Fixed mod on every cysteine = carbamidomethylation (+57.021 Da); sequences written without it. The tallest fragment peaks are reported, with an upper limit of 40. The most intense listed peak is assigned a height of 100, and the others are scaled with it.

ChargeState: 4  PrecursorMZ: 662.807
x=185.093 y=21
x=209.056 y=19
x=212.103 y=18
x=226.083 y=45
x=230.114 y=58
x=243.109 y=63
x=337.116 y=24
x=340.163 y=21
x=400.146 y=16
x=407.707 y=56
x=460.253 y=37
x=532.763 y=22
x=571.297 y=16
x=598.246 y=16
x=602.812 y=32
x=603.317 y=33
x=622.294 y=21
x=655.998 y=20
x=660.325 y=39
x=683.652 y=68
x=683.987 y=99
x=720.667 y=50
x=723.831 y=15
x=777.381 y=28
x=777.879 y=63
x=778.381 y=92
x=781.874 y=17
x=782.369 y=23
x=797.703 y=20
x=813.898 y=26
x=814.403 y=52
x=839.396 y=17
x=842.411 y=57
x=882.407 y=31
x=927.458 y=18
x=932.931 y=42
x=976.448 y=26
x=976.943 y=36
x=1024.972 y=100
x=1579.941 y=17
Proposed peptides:
#1 NQQTQPSTSNQDDRPHPQESPTR | good, 90%
Monoisotopic mass: 2647.1971 Da; Share of listed intensity explained: 62%; Cleavages seen: 10 of 22; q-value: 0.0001; Source protein: Thromboxane-A synthase (TBXAS1, A0A671YJX6); Taxon: Sparus aurata; Neutral mass: 2647.199 Da
Peak annotations: 185.09 [internal PS] | 212.10 [internal QT-H2O] | 226.08 [b2-NH3] | 230.11 [internal QT] | 243.11 [b2] | 407.71 [y7^2+] | 460.25 [y4] | 602.81 [y10^2+] | 603.32 [y10^2+ M+1] | 622.29 [y16^3+] | 660.33 [y11^2+] | 683.65 [y18^3+] | 683.99 [y18^3+ M+1] | 781.87 [y13^2+] | 782.37 [y13^2+ M+1] | 814.40 [y7] | 882.41 [y15^2+] | 932.93 [y16^2+] | 976.45 [y17^2+] | 976.94 [y17^2+ M+1] | 1024.97 [y18^2+]

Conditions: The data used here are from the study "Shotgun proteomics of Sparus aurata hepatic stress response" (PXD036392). Origin (species): Sparus aurata. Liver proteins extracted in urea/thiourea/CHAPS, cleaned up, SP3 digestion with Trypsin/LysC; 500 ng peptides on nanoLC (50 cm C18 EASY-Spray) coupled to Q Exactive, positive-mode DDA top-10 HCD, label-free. Recorded for this sample: material: liver; trial: overcrowding; time: 54 days. Enzyme: trypsin. The mass spectrometer was Q Exactive.